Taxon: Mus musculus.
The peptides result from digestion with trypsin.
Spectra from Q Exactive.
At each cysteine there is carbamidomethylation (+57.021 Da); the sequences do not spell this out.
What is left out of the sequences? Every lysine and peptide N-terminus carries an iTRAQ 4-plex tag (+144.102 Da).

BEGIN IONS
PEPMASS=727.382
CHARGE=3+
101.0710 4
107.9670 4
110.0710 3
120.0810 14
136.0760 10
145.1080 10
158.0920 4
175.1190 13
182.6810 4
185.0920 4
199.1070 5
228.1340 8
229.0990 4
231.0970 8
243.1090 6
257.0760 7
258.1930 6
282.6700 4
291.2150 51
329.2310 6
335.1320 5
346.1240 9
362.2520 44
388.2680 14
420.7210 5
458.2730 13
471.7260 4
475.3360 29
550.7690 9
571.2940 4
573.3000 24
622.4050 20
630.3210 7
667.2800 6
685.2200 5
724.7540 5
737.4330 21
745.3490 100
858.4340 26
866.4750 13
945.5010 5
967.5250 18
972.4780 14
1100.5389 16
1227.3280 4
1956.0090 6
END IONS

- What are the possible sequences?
  LAEN[Deamidated]GDLNQLTEDFLAK
P(correct): 99%

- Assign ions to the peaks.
  291.2150	y1
362.2520	y2
475.3360	y3
622.4050	y4
737.4330	y5
866.4750	y6
967.5250	y7
258.1930	b1
329.2310	b2
458.2730	b3
573.3000	b4
630.3210	b5
745.3490	b6
858.4340	b7
972.4780	b8
1100.5389	b9
228.1340	internal LN
231.0970	internal TE
243.1090	internal NQ
346.1240	internal TED
101.0710	immonium Q
120.0810	immonium F
145.1080	intact tag